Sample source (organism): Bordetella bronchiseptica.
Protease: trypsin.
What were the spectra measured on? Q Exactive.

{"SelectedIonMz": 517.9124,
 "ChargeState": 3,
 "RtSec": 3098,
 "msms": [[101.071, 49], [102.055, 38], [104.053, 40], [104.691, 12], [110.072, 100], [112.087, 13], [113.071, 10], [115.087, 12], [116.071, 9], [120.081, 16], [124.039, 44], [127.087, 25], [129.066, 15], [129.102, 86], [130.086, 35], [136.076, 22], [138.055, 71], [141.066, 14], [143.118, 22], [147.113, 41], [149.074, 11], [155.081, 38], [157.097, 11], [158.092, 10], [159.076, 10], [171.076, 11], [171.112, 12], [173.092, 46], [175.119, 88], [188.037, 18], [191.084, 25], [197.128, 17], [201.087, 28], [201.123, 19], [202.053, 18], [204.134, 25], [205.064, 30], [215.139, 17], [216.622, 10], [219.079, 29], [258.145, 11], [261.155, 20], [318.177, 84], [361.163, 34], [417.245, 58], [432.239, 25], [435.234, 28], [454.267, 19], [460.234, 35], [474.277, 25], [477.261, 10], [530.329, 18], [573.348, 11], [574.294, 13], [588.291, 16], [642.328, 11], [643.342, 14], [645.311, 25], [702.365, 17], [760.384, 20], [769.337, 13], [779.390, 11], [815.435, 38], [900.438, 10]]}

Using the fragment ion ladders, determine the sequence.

Precursor record: m/z 517.9124 | charge 3+ | neutral mass 1550.715 Da.

y ladder (C-terminus first), start = water + proton (19.018):
y1 147.113: +128.095 = K
y2 204.134: +57.021 = G
y3 261.155: +57.021 = G
y4 318.177: +57.022 = G
y5 417.245: +99.068 = V
y6 530.329: +113.084 = L/I
y8 760.384: +230.055 = maybe D + D
Final y -> MH+: 791.34 = an unresolved gap

The b ladder begins at 1.007 (a proton) and is read from the N-terminus:
b? 361.163: +360.156 = an unresolved gap
b? 460.234: +99.071 = V
b? 588.291: +128.057 = Q
b? 645.311: +57.020 = G

Given the precursor mass, the b ion at 645.311 and the y ion at 760.384 break bonds that are 147.03 apart: M(+15.99)

So far the sequence reads <360.156>VQGM(ox)<230.055>LVGGGK, with masses in place of the unread parts. I and L are not distinguished.

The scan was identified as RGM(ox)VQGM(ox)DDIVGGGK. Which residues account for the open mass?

RGM(ox) accounts for the 360.156 gap (calc. 360.158).
DD accounts for the 230.055 gap (calc. 230.054).
Calculated mass 1550.718 Da; observed 1550.715 Da.

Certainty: confident
Matched peaks: 101.07 = Q immonium | 104.05 = M immonium | 112.09 = R-NH3 immonium | 129.10 = y1-H2O | 130.09 = y1-NH3 | 147.11 = y1 | 204.13 = y2 | 261.16 = y3 | 318.18 = y4 | 361.16 = b3 | 417.25 = y5 | 432.24 = a4 | 460.23 = b4 | 530.33 = y6 | 588.29 = b5 | 645.31 = b6 | 760.38 = y8 | 900.44 = y10-CH4SO